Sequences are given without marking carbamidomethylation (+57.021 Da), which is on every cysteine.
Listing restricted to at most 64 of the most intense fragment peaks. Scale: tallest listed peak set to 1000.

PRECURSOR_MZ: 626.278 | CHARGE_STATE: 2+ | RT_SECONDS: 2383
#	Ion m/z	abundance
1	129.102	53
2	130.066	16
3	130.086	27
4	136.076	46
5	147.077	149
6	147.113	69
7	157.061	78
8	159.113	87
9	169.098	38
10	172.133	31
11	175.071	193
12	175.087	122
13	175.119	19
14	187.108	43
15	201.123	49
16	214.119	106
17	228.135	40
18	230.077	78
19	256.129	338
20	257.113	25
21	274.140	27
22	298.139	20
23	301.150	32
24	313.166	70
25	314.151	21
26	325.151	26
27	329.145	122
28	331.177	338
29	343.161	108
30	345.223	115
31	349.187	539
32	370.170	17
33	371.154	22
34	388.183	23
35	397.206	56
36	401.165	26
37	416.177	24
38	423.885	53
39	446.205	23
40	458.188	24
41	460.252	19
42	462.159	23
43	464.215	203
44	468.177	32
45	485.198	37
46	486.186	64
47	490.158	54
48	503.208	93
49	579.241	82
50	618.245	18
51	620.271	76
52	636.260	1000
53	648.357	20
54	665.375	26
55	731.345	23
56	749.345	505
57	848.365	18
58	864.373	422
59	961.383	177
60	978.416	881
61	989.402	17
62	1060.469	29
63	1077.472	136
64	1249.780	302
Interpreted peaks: 147.113 is y1 | 349.187 is y2 | 464.215 is y3 | 579.241 is y4 | 636.260 is y5 | 749.345 is y6 | 864.373 is y7 | 978.416 is y8 | 175.071 is b2 | 274.140 is b3 | 388.183 is b4 | 503.208 is b5 | 129.102 is y1-H2O | 130.086 is y1-NH3 | 331.177 is y2-H2O | 446.205 is y3-H2O | 961.383 is y8-NH3 | 157.061 is b2-H2O | 256.129 is b3-H2O | 370.170 is b4-H2O | 371.154 is b4-NH3 | 485.198 is b5-H2O | 486.186 is b5-NH3 | 147.077 is a2 | 159.113 is int SV-CO | 169.098 is int SV-H2O | 187.108 is int SV | 214.119 is int VN | 230.077 is int ND | 301.150 is int SVN | 329.145 is int VND | 343.161 is int NDI | 401.165 is int DIGD | 416.177 is int SVND | 490.158 is int GDDW[+15.9949]
Interpretation: SSVNDIGDDW[+15.9949]K, 0.90
Molecular formula: C52H78N14O22; Monoisotopic mass: 1250.5415 Da; Share of listed intensity explained: 80%; Cleavages seen: 9 of 10; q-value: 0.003; Protein: Avidin (AVD, P02701); Position in protein: 125-135; Protein's organism: Gallus gallus; Measured neutral mass: 1250.541 Da

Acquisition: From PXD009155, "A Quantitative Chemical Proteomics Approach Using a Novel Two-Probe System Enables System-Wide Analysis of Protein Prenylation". Organisms in this study: Homo sapiens and Mus musculus. Peptides were generated by digestion with trypsin. Measurements were performed with Q Exactive as the instrument.